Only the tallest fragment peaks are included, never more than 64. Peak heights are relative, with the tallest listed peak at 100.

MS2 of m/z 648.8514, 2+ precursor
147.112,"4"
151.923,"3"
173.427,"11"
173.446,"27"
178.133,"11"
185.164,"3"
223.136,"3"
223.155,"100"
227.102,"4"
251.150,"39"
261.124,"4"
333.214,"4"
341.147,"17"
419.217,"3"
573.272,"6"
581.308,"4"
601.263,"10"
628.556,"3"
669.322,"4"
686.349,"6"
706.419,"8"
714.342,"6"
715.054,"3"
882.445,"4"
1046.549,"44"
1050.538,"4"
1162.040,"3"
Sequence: HIPENPYISVK
ID confidence: very likely
Modifications: none
Calculated monoisotopic mass: 1295.6874 Da
Error: +0.7 ppm
Protein's organism: Clostridioides difficile
Neutral mass: 1295.688 Da
Stretches of unproven order: H1-I2, P3-N5, P6-I8, S9-V10
Explained peaks: 147.112 -> y1, 333.214 -> y3, 706.419 -> y6, 1046.549 -> y9, 251.150 -> b2, 573.272 -> b5-H2O, 223.155 -> a2, 227.102 -> int(PE), 261.124 -> int(PY), 341.147 -> int(PEN), 601.263 -> int(PENPY), 714.342 -> int(PENPYI)

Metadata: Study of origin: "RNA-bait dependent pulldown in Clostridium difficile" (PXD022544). In terms of species, the sample is from Clostridioides difficile 630. Bait RNAs coupled to adaptor-biotin streptavidin Dynabeads M-270; lysate applied, washed, eluted with LDS sample buffer; LC-MS/MS on Orbitrap Fusion. Experimental condition: strain: 630; material: cell lysate; extract: RNA-bait pull-down eluate (streptavidin beads). Digestion protease: trypsin. Note that the data were acquired on Orbitrap Fusion with HCD fragmentation.